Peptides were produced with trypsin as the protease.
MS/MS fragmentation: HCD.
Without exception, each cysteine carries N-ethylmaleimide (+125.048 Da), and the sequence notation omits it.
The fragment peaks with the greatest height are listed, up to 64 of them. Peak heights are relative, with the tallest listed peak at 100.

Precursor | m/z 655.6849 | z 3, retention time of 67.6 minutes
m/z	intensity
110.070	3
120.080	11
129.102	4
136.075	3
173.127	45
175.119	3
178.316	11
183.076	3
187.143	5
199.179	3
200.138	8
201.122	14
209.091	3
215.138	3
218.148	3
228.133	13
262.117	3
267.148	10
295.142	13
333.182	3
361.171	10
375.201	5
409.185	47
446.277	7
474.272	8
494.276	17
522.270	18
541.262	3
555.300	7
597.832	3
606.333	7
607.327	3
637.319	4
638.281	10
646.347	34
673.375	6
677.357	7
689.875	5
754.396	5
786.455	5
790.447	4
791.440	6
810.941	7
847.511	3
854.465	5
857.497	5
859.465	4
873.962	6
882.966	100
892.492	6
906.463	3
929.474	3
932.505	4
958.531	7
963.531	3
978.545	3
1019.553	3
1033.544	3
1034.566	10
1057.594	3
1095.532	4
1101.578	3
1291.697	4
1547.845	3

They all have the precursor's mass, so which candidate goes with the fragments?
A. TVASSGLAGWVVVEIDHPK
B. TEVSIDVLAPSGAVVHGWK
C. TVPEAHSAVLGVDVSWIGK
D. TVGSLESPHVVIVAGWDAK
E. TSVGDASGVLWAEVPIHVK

Which one? D, TVGSLESPHVVIVAGWDAK.

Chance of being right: 99%
Fragment annotation:
| m/z | ion |
|---|---|
| 110.07 | imm H |
| 129.10 | y1-H2O |
| 173.13 | a2 |
| 200.14 | y2-H2O |
| 201.12 | b2 |
| 218.15 | y2 |
| 228.13 | int VAG |
| 333.18 | y3 |
| 597.83 | y11++ |
| 689.88 | y13++ |
| 754.40 | y14++ |
| 810.94 | y15++ |
| 854.47 | y16++ |
| 859.47 | y8 |
| 873.96 | y17-H2O++ |
| 882.97 | y17++ |
| 932.51 | y18++ |
| 958.53 | y9 |
| 1057.59 | y10 |
| 1291.70 | y12 |